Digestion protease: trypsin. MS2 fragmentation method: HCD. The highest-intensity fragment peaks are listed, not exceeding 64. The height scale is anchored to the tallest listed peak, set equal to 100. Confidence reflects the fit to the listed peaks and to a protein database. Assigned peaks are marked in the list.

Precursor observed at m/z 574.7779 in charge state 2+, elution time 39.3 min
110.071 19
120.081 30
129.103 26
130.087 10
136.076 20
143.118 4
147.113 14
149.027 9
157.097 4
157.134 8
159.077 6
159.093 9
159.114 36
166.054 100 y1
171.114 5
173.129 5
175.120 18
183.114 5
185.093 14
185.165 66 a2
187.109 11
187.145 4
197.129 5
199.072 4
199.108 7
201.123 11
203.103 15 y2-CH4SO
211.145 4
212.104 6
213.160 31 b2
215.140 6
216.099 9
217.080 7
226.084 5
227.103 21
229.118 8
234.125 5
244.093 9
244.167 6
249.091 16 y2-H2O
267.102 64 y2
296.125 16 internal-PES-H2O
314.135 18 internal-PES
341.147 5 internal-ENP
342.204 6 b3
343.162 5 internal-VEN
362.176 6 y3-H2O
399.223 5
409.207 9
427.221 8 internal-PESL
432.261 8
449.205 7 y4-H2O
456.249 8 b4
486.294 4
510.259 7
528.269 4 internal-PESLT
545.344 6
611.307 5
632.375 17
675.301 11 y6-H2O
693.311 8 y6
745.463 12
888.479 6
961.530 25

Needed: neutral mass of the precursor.
(m/z − 1.00728) × 2 = 1147.541 Da.

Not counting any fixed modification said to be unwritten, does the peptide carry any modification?
Yes. Present: oxidation on M10.

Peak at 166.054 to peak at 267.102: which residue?
The residue matching the gap of 101.048 is threonine (T), residue mass 101.048.

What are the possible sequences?
IVENPESLTM(ox) (confidence 99%)

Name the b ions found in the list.
b2, b3 and b4.